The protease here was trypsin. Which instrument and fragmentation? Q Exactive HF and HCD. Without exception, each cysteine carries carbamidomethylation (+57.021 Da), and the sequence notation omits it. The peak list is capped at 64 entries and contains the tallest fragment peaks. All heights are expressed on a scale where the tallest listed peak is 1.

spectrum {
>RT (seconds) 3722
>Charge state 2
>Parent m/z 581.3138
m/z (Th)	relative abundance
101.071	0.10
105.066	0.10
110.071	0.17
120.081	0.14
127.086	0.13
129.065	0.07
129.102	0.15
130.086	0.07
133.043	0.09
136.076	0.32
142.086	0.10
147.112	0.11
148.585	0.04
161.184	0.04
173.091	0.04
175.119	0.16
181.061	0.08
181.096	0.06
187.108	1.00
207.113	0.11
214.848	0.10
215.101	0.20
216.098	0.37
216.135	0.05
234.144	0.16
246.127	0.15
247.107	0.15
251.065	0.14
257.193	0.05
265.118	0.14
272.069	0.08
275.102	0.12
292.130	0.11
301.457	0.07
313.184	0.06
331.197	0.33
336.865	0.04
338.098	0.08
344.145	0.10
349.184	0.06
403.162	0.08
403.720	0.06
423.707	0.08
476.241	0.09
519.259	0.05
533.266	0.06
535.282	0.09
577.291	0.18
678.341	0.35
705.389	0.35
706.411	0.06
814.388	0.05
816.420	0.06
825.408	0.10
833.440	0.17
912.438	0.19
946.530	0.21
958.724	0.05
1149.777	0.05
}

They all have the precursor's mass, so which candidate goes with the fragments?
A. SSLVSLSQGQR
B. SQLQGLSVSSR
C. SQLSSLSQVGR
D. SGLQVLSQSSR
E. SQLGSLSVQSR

Answer: B

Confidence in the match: 0.99
Marked peaks: y1 175.119, y3 349.184, y5 535.282, y7 705.389, y8 833.440, y9 946.530, b2 216.098, y8-17 816.420, imm Q 101.071
Likely interfering peptide: DVEYQCIADNCHSHAGMPSK, charge 4, m/z 580.49; its peaks: y1 147.112, b2 215.101, y2 234.144, y3 331.197, b3 344.145, y5 519.259, y8 814.388